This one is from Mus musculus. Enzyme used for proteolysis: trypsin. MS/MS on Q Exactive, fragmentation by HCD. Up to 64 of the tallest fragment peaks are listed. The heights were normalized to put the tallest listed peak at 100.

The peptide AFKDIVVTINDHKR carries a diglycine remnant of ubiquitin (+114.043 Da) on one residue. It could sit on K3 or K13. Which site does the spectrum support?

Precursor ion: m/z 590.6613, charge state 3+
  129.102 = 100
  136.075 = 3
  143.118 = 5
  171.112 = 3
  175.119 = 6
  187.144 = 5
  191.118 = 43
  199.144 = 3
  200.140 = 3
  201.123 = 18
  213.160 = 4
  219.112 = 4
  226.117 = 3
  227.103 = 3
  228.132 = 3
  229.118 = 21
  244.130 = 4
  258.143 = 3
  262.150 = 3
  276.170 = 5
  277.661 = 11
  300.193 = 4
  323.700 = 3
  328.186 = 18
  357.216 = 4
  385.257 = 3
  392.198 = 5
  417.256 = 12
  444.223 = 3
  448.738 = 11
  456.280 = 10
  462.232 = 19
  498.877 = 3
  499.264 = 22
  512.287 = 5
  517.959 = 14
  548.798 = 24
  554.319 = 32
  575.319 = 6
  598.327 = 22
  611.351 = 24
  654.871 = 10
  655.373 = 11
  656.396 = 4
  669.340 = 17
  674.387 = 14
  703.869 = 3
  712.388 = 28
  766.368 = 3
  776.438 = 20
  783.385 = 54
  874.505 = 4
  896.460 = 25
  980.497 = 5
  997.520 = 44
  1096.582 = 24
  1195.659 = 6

With the modification at K13, the peptide reads AFKDIVVTINDHK[+114.0429]R. Take y3 at 554.319, y5 at 783.385 and y7 at 997.520: this evidence fits K13 and not K3.

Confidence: almost certain
Interpreted peaks:
- y1, 175.119
- a2, 191.118
- internal VV, 199.144
- internal IN-CO, 200.140
- internal VT, 201.123
- internal IV, 213.160
- b2, 219.112
- internal IN, 228.132
- internal DI, 229.118
- internal KD, 244.130
- internal FK, 276.170
- y3++, 277.661
- internal VVT, 300.193
- internal DIV, 328.186
- internal KDI, 357.216
- y5++, 392.198
- y2, 417.256
- b4-H2O, 444.223
- y6++, 448.738
- internal KDIV, 456.280
- b4, 462.232
- y7++, 499.264
- y12+++, 517.959
- y8++, 548.798
- y3, 554.319
- b5, 575.319
- y9++, 598.327
- y10++, 654.871
- y10++ isotope, 655.373
- y4, 669.340
- b6, 674.387
- y11-NH3++, 703.869
- y11++, 712.388
- y5-NH3, 766.368
- y12++, 776.438
- y5, 783.385
- b8, 874.505
- y6, 896.460
- y7-NH3, 980.497
- y7, 997.520
- y8, 1096.582
- y9, 1195.659